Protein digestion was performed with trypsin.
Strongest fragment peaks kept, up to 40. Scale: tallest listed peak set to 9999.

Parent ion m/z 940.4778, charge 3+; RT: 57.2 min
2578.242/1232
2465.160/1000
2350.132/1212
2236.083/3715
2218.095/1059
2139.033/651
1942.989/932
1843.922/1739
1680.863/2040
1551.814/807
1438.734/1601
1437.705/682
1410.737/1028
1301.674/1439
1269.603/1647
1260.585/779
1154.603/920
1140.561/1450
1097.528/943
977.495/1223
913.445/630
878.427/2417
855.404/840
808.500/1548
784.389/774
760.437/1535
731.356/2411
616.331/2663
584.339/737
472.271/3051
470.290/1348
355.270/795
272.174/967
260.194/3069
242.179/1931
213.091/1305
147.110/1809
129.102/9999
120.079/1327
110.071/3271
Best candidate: IKLDNPSGSLEFHLEYVFNGSPDIK 0.99
PTMs: none
Elemental formula: C129H195N31O40
Calculated monoisotopic mass: 2818.4178 Da
Explained intensity: 67%
Order not fixed by the main ion series: I1-K2, S7-E11, F18-N19, G20-S21, P22-D23
Interpreted peaks: y1 +K at 147.110, y2 +I at 260.194, y4 +PD at 472.271, y6 +GS at 616.331, y19 at 2139.033, y20 +P at 2236.083, y21 +N at 2350.132, y22 +D at 2465.160, y23 +L at 2578.242, b3 +IKL at 355.270, b5 +DN at 584.339, b11 at 1154.603, b12 +F at 1301.674, b13 +H at 1438.734, b14 +L at 1551.814, b15 +E at 1680.863, b16 +Y at 1843.922, b17 +V at 1942.989, y1-H2O at 129.102, y20-H2O at 2218.095, a13 at 1410.737, imm(H) at 110.071, imm(F) at 120.079